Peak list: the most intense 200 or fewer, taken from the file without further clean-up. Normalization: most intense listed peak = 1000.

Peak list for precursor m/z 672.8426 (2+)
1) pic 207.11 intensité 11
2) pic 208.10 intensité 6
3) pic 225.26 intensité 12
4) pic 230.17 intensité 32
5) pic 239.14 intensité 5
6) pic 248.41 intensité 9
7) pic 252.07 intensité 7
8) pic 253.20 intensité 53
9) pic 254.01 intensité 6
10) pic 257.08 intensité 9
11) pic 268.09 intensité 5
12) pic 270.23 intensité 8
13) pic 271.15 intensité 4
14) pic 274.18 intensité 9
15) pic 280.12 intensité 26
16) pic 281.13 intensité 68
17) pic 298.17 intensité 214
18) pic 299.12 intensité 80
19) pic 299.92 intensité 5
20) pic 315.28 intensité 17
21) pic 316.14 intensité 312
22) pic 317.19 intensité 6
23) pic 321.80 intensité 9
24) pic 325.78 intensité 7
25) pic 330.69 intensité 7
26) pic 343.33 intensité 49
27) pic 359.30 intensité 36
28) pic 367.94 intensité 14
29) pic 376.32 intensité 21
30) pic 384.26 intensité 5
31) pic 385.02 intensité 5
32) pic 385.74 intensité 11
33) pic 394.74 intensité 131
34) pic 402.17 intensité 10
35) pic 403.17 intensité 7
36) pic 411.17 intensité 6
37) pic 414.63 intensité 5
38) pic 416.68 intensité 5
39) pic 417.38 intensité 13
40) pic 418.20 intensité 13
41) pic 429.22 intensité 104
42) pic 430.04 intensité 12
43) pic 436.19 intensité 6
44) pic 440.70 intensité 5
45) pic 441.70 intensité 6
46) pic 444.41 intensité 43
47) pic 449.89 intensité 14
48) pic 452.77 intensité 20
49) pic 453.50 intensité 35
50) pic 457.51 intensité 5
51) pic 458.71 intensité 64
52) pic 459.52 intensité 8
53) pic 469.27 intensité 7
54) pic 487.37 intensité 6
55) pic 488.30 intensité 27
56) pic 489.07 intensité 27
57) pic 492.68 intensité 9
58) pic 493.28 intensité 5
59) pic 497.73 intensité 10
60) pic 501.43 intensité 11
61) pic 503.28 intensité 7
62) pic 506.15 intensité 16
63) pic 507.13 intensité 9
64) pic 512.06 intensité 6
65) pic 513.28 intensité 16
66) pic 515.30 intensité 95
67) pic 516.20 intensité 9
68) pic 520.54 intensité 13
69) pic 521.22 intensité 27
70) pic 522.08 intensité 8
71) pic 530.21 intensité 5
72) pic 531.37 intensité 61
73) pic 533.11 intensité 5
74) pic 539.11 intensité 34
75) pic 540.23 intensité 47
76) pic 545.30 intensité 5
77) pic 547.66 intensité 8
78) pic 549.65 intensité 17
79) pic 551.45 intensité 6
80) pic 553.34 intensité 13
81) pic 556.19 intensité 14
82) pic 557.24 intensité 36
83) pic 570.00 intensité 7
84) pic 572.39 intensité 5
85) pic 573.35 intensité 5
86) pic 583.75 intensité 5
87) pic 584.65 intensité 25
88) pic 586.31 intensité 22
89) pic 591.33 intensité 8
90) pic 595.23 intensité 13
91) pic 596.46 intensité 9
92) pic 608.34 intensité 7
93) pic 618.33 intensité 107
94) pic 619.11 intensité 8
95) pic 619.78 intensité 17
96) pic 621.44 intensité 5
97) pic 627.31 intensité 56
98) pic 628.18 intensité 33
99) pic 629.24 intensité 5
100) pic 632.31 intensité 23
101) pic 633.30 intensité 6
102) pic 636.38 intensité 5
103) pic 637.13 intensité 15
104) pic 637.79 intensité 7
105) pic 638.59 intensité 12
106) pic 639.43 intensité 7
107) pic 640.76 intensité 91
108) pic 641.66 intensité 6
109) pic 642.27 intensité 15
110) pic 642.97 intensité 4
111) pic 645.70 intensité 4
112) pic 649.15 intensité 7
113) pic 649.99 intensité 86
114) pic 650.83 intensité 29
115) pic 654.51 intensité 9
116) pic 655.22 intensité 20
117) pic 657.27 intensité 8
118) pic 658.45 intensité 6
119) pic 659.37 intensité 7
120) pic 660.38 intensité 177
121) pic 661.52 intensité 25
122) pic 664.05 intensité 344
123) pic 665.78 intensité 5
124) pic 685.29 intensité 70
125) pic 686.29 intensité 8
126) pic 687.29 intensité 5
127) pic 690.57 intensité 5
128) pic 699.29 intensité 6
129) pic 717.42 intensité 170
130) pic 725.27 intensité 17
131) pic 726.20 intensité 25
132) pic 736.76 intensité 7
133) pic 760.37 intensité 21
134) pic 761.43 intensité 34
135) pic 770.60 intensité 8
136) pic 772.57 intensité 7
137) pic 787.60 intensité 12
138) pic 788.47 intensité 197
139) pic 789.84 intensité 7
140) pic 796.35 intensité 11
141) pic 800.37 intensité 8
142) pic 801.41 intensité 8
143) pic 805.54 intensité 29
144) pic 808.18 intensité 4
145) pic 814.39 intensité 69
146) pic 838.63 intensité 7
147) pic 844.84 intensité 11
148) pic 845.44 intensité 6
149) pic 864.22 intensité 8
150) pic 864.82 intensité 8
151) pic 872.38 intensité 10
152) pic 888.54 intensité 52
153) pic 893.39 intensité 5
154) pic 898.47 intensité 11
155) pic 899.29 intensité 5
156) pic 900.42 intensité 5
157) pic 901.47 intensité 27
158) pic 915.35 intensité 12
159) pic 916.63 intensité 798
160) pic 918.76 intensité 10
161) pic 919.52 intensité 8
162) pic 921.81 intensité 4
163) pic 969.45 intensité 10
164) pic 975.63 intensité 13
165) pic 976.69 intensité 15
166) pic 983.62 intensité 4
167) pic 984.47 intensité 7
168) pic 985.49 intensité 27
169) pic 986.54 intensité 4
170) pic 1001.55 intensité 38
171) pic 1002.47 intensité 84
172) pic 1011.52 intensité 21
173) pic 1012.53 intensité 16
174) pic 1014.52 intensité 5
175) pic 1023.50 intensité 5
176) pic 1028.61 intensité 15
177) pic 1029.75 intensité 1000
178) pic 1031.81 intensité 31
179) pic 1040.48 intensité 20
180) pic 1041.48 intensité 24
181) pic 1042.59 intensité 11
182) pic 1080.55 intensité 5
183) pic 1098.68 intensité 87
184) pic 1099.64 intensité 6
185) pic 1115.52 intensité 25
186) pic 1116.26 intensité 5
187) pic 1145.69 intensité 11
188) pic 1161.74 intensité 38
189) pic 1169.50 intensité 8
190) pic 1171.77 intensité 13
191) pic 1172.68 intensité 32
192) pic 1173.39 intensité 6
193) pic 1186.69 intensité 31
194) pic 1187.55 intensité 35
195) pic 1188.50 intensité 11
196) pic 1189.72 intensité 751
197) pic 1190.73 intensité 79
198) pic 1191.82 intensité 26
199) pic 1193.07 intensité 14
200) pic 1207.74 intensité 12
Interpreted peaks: {"316.14": "y2", "429.22": "y3", "557.24": "y4", "685.29": "y6", "814.39": "y7", "901.47": "y8", "1002.47": "y9", "343.33": "b1", "444.41": "b2", "531.37": "b3", "660.38": "b4", "717.42": "b5", "788.47": "b6", "916.63": "b7", "1029.75": "b8", "1189.72": "b9", "298.17": "y2-H2O", "540.23": "y4-NH3", "985.49": "y9-NH3", "1011.52": "b8-H2O", "1172.68": "b9-NH3", "888.54": "a7", "664.05": "precursor-H2O++", "430.04": "y3 iso1", "661.52": "b4 iso1", "686.29": "y6 iso1", "986.54": "y9-NH3 iso1", "1012.53": "b8-H2O iso1", "1190.73": "b9 iso1"}
Peptide call: [+229.1629]-LTSEGAQIC[+57.0215]H, 99%
Mods: a TMT 6/10/11-plex tag on the N-terminus and carbamidomethylation on C9; Molecular formula: C53[13C]4H94N15[15N]O19S; Error: +0.0 ppm; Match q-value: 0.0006; From protein: Tenascin (PAPYR_951, A0ABQ8UT77); Protein's organism: Paratrimastix pyriformis; Measured neutral mass: 1343.671 Da

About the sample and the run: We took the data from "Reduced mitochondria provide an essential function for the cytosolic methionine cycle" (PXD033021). The sample originates from Paratrimastix pyriformis. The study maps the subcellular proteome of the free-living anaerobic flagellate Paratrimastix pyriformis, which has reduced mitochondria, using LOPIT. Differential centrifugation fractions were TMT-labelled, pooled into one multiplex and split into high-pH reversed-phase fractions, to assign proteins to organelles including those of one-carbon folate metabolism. Experimental condition: material: cells; tmt channels: differential centrifugation subcellular fractions (LOPIT). The digest was prepared with trypsin. Acquisition details: instrument Orbitrap Fusion, fragmentation CID. Fragment tolerance: 0.5 m/z.